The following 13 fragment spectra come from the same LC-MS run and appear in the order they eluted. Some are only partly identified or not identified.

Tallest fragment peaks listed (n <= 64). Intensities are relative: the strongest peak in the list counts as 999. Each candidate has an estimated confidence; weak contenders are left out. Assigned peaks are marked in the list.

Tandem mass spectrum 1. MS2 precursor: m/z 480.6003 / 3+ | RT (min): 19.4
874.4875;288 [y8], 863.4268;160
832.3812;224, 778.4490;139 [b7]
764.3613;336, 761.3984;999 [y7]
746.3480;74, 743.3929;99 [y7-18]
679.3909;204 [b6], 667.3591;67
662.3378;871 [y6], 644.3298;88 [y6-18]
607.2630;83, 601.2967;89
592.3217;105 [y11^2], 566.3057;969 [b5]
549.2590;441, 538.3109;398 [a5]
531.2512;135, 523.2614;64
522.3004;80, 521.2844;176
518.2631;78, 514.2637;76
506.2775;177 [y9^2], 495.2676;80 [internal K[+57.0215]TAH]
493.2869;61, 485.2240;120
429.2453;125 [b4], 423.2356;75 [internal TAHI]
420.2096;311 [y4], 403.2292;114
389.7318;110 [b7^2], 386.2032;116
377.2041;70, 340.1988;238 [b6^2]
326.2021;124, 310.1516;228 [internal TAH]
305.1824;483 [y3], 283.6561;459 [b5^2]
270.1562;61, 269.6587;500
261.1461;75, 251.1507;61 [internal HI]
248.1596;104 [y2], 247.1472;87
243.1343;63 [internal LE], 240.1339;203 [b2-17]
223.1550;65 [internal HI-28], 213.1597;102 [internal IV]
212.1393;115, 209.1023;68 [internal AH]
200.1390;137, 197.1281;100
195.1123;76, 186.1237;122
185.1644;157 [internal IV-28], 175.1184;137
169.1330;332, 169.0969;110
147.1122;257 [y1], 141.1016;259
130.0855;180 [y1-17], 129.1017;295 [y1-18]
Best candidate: AK[+57.0215]TAHIVLEDGTK
Match probability: 0.60
Lower-ranked matches: [+57.0215]-AKTAHIVLEDGTK [0.15]
These differ only in where the modification sits.

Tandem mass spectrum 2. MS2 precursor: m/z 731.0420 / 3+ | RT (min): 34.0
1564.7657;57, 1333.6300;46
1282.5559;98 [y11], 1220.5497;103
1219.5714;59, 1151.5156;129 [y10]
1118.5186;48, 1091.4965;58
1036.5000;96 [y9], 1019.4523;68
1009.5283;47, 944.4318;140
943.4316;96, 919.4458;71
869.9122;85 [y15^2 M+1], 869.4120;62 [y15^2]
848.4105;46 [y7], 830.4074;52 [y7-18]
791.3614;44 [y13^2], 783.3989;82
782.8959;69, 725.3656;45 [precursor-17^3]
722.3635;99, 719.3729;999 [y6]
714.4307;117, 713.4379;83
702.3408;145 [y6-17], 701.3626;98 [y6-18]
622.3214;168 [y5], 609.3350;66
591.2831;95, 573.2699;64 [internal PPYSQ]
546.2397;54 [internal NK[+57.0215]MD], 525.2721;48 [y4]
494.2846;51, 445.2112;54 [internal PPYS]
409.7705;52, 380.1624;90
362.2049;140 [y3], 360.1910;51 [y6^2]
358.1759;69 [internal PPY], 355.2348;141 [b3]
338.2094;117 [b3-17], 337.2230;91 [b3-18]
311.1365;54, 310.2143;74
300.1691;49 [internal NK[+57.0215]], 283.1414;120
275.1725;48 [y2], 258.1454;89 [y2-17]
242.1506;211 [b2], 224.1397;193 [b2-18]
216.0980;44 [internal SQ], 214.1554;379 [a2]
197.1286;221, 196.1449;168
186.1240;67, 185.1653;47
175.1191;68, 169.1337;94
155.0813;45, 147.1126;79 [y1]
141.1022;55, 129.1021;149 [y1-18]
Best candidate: QLIVGVNK[+57.0215]MDSTEPPYSQK
Match probability: 0.70

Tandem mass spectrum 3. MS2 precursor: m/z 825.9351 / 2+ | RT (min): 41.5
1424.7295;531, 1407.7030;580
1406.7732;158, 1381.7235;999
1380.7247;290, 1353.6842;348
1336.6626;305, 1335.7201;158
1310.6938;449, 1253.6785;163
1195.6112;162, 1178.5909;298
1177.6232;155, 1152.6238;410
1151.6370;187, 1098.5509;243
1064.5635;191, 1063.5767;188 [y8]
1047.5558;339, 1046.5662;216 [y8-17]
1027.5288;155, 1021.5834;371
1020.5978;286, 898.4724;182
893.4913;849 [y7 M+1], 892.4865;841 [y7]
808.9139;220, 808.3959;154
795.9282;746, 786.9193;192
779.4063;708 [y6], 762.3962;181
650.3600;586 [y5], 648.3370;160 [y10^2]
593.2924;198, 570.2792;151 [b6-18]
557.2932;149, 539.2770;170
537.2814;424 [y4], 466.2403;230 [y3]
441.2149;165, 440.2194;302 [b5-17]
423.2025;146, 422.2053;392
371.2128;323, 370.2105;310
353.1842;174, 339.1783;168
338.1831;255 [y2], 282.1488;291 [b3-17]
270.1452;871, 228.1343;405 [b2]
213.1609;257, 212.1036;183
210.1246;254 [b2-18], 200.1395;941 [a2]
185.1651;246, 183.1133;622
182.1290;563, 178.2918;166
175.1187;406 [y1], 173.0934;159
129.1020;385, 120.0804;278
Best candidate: QVAGTMK[+43.0058]LELAQYR
Match probability: 0.85

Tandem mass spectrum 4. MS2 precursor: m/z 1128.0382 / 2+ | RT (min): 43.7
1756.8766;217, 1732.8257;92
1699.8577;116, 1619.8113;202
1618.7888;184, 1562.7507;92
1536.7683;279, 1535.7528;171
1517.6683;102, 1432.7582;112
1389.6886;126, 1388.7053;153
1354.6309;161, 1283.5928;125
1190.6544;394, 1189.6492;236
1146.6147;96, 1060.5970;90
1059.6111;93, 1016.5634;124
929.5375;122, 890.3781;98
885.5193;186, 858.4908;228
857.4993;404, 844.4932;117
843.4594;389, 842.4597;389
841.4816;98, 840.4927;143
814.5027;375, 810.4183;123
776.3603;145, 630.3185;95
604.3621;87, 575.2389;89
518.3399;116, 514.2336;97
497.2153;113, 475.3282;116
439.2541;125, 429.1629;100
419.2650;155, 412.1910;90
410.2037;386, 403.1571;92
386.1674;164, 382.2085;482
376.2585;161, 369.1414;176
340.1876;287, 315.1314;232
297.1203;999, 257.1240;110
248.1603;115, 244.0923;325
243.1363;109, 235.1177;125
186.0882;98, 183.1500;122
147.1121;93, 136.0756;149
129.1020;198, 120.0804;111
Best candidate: not identified

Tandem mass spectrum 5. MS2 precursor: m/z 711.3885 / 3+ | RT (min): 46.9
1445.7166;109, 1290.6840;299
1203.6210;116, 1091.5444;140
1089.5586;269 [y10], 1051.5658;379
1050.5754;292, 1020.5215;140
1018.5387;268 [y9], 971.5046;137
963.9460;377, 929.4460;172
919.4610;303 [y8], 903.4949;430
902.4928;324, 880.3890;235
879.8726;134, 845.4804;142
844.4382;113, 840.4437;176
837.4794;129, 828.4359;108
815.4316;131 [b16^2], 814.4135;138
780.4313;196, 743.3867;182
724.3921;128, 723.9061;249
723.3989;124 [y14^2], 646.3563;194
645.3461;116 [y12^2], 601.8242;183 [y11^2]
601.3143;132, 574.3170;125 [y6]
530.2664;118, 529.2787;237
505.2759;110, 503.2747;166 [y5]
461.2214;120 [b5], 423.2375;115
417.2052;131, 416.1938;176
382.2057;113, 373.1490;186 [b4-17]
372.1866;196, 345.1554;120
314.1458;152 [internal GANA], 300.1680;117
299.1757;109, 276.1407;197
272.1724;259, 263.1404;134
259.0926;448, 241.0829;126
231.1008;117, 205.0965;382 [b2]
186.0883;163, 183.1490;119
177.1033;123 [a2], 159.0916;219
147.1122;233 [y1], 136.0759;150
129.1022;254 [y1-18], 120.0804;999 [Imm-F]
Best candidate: FGANAILGVSLAVC[+57.0215]K[+57.0215]AGAVEK
Match probability: 0.75

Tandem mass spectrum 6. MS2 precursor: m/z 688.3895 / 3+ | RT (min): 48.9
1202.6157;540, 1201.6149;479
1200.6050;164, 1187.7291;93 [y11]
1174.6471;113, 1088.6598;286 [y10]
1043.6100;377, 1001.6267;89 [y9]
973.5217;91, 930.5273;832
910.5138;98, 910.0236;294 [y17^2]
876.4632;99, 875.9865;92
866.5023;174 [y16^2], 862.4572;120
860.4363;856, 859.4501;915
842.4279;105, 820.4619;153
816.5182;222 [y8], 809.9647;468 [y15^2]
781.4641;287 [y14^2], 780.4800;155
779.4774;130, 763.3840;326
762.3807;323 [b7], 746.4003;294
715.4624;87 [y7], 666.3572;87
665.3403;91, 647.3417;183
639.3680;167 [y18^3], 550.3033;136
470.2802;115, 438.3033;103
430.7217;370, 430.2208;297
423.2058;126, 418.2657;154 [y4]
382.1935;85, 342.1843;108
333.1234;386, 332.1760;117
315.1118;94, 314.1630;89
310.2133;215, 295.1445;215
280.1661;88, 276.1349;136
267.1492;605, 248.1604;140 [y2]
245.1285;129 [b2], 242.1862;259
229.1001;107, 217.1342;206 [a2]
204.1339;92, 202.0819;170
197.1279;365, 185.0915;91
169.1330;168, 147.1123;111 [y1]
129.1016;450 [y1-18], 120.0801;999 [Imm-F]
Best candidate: FPSLGPYNVSK[+57.0215]TALLGLTK
Match probability: 0.90

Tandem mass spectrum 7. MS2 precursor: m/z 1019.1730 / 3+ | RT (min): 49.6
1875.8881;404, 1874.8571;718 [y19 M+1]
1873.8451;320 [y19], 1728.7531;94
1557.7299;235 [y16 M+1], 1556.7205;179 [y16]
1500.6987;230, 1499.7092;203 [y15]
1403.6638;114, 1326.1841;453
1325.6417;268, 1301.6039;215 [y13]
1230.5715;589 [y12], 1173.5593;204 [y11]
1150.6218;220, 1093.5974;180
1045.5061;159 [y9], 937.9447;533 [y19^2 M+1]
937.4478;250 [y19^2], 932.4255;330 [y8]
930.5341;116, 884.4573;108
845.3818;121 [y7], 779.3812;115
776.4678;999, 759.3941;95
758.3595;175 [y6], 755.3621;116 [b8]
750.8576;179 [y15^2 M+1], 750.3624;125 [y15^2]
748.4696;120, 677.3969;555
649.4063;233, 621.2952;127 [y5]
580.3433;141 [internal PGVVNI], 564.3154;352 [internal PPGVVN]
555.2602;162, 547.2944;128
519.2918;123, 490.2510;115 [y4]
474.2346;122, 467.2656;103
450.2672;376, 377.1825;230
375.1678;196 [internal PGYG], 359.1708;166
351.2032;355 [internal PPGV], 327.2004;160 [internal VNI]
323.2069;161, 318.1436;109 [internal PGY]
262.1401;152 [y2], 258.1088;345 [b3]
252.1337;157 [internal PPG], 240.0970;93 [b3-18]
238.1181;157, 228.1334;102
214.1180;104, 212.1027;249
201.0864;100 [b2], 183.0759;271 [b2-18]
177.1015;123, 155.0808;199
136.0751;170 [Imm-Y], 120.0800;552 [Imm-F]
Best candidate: EAGFPPGVVNIVPGYGPTAGGAISSHMDIDK with an M+2 precursor
Match probability: 0.75
Lower-ranked matches: EAGFPPGVVN[+0.9840]IVPGYGPTAGGAISSHMDIDK with an M+1 precursor [0.25]
A deamidated peptide is hard to tell from a heavier isotope of the unmodified one.

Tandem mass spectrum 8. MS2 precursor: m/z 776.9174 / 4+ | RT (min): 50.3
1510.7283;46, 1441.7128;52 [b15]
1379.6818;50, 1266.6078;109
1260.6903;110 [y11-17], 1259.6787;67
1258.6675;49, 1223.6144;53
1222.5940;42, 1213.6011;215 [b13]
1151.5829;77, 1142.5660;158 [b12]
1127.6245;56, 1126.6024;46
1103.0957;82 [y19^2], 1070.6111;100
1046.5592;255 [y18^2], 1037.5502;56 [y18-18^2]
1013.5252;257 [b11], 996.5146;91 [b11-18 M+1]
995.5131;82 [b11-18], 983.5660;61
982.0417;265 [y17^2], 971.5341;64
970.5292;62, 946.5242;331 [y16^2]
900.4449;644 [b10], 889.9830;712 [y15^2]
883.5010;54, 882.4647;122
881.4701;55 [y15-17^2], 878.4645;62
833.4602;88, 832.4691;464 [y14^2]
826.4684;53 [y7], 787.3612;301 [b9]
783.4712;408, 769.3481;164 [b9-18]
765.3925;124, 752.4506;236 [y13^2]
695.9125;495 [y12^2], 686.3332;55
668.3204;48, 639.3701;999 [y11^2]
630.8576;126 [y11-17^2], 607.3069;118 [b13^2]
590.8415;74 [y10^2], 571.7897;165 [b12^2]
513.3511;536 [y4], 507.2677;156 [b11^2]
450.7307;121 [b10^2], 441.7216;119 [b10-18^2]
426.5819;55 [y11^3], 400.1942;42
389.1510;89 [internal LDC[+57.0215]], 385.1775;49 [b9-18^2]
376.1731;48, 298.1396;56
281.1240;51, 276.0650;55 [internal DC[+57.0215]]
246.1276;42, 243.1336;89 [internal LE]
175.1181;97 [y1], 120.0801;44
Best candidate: KDGSASGTT[-18.0106]LLEALDC[+57.0215]ILPPTRPTDKPLR
Match probability: 0.20
Lower-ranked matches: KDGSASGT[-18.0106]TLLEALDC[+57.0215]ILPPTRPTDKPLR [0.20]; KD[-18.0106]GSASGTTLLEALDC[+57.0215]ILPPTRPTDKPLR [0.15]; KDGSAS[-18.0106]GTTLLEALDC[+57.0215]ILPPTRPTDKPLR [0.15]
These differ only in where the modification sits.

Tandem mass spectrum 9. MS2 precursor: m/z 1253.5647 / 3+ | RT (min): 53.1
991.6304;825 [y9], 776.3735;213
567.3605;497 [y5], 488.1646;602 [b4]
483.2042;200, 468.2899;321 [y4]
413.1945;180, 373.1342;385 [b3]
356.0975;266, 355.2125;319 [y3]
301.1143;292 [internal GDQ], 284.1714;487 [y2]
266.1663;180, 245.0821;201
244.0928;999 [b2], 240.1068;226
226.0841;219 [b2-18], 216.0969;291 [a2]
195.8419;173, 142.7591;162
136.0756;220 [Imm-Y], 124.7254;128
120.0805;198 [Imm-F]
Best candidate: NEEDVGAGDQGLM[+15.9949]FGYATDETEEC[+57.0215]MPLTIVLAHK with an M+2 precursor
Match probability: 0.35
Lower-ranked matches: NEEDVGAGDQGLMFGYATDETEEC[+57.0215]M[+15.9949]PLTIVLAHK with an M+2 precursor [0.25]
These differ only in where the modification sits.

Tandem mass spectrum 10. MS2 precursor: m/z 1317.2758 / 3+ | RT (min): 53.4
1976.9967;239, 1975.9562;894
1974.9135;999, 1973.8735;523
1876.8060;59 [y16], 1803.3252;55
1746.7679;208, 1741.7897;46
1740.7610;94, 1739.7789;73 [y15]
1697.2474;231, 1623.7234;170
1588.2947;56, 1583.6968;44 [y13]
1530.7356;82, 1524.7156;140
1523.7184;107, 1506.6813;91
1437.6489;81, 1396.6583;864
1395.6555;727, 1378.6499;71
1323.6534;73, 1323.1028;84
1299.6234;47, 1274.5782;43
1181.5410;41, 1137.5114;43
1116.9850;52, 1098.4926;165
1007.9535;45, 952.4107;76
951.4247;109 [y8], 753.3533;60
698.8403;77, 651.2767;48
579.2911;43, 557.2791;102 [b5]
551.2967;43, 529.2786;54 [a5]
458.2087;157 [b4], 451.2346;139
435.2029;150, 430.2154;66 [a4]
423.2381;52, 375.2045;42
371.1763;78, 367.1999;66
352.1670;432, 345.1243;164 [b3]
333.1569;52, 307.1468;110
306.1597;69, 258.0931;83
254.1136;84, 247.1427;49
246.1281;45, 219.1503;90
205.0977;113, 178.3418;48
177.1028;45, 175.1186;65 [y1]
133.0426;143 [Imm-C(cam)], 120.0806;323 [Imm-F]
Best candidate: SPC[+57.0215]IVFADADLDIAVEFAHHGVFYHQGQC[+57.0215]C[+57.0215]VAASR with an M+2 precursor
Match probability: 0.45
Lower-ranked matches: SPC[+57.0215]IVFADADLDIAVEFAHHGVFYHQ[+0.9840]GQC[+57.0215]C[+57.0215]VAASR with an M+1 precursor [0.10]; SPC[+57.0215]IVFADADLDIAVEFAHHGVFYHQGQ[+0.9840]C[+57.0215]C[+57.0215]VAASR with an M+1 precursor [0.05]
A deamidated peptide is hard to tell from a heavier isotope of the unmodified one.

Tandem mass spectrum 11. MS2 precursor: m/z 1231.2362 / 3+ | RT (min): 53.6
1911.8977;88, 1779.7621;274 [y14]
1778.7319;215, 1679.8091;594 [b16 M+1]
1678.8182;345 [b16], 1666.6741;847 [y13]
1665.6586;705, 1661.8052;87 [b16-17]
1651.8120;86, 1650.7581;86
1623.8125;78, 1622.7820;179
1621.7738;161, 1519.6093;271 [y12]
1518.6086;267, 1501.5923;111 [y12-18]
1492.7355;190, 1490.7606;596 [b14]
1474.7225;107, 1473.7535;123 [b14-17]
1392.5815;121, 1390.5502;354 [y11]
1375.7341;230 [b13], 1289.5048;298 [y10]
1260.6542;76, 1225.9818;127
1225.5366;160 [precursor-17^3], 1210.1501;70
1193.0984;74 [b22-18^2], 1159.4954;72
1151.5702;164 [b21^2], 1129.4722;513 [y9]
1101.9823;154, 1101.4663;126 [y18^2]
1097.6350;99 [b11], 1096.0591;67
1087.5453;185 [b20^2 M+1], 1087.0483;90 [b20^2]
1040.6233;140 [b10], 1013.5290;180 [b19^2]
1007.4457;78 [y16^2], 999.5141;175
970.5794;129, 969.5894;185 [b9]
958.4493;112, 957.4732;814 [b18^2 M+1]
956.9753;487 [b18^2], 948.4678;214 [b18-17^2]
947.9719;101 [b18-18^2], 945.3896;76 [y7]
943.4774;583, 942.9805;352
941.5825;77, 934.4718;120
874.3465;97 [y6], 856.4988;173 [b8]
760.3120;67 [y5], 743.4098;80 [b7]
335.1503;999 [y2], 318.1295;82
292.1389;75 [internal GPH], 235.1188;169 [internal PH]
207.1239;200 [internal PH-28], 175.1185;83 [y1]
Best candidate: RPYGVGLLIAGYDDMGPHIFQ[+0.9840]TC[+57.0215]PSANYFDC[+57.0215]R
Match probability: 0.85
Lower-ranked matches: RPYGVGLLIAGYDDMGPHIFQTC[+57.0215]PSANYFDC[+57.0215]R with an M+1 precursor [0.05]
A deamidated peptide is hard to tell from a heavier isotope of the unmodified one.

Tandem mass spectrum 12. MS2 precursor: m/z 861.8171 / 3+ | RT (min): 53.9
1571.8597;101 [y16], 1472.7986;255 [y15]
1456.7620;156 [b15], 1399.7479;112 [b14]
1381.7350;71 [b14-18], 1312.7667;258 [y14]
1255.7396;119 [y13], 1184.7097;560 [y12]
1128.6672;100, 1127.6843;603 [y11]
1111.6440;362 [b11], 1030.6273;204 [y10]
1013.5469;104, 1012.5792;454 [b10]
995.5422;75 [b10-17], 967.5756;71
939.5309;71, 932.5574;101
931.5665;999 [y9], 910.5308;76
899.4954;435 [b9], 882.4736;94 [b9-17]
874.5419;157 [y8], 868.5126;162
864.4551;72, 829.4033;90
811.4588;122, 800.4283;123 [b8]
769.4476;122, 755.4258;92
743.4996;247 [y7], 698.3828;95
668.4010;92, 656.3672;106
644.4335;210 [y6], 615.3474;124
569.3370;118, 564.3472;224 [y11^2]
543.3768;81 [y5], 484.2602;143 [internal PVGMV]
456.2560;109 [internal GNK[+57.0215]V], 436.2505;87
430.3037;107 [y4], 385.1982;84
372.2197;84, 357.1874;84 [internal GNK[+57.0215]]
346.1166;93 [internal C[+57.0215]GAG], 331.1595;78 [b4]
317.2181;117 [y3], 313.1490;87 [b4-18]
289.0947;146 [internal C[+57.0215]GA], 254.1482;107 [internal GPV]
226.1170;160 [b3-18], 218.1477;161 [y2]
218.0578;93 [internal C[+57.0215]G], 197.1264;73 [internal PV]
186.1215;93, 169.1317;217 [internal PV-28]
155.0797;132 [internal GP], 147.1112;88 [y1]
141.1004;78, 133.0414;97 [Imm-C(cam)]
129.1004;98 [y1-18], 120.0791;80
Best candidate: GSVSLGNK[+57.0215]VLVC[+57.0215]GAGPVGMVTLLVAK
Match probability: 0.70

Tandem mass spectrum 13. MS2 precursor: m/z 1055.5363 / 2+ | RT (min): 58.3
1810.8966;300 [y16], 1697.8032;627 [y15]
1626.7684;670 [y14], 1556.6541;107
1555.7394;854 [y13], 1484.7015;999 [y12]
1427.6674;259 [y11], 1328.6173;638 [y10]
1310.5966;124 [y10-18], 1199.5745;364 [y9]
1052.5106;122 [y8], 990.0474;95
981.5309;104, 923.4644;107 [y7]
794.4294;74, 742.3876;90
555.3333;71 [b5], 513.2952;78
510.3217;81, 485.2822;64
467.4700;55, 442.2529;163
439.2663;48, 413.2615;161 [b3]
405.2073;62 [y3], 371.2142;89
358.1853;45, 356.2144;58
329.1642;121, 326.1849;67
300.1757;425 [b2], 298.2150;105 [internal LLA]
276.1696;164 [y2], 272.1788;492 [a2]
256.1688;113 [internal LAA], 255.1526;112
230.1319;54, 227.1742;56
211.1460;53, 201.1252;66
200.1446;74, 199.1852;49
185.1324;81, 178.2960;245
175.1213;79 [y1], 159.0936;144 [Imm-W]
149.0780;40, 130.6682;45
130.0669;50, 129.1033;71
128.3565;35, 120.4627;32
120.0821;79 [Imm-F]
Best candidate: WLLAAAGVEFEEEFLETR
Match probability: 0.90

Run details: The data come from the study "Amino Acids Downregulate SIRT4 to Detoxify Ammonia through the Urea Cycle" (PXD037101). The sample material stems from Mus musculus. Sample details: material: liver; extract: carbamyl-lysine peptide immunoenrichment. Protease: trypsin. Fragmentation: HCD; instrument: Orbitrap Fusion Lumos.